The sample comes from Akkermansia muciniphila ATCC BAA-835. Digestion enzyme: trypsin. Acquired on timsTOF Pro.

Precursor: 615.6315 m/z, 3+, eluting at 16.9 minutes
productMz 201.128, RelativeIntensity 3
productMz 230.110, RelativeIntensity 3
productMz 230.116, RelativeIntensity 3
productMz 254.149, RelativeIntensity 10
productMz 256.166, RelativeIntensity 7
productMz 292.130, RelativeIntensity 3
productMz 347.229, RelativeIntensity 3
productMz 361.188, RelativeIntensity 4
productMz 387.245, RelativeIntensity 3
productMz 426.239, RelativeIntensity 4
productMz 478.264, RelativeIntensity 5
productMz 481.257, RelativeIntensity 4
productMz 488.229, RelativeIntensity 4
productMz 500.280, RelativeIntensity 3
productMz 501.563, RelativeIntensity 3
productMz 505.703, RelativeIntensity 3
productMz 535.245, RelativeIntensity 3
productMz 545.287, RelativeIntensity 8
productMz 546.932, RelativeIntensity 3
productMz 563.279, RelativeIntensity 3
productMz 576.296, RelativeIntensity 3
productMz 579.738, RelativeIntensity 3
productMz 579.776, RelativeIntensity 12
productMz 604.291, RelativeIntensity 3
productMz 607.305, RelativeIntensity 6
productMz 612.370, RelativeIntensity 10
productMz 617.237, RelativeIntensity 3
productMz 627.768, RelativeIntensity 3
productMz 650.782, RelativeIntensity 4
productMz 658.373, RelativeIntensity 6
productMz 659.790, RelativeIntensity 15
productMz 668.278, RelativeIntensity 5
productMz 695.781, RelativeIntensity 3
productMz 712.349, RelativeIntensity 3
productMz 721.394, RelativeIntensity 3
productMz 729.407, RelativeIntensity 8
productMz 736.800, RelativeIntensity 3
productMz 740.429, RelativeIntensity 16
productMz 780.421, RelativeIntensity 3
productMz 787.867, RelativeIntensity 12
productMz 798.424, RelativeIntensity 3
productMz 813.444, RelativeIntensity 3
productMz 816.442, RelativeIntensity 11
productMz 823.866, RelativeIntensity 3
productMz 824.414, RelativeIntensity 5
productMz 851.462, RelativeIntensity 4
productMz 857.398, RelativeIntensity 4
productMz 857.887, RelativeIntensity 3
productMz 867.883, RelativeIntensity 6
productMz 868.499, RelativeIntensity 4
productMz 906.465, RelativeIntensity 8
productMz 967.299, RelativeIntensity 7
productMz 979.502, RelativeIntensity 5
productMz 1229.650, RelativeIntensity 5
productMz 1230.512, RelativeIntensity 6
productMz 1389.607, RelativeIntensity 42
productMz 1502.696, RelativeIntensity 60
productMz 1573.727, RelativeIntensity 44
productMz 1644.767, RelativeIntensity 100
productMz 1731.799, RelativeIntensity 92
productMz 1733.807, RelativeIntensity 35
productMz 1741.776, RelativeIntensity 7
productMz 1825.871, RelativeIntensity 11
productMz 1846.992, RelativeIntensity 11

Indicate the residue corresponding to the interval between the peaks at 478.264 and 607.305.
Peak-to-peak difference 129.041; matches glutamate (E), residue mass 129.043.

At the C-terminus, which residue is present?
That is lysine (K).

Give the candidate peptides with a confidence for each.
LSAALAC(cam)HDADLEMSLK (0.99)

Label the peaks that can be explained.
254.149: b3-18, 256.166: int. AAL, 347.229: y3, 478.264: y4, 579.776: y10^2+, 607.305: y5, 650.782: y11-18^2+, 659.790: y11^2+, 824.414: b8, 857.398: y16-18^2+, 857.887: y16-17^2+, 906.465: y8, 1389.607: y12, 1502.696: y13, 1573.727: y14, 1644.767: y15, 1731.799: y16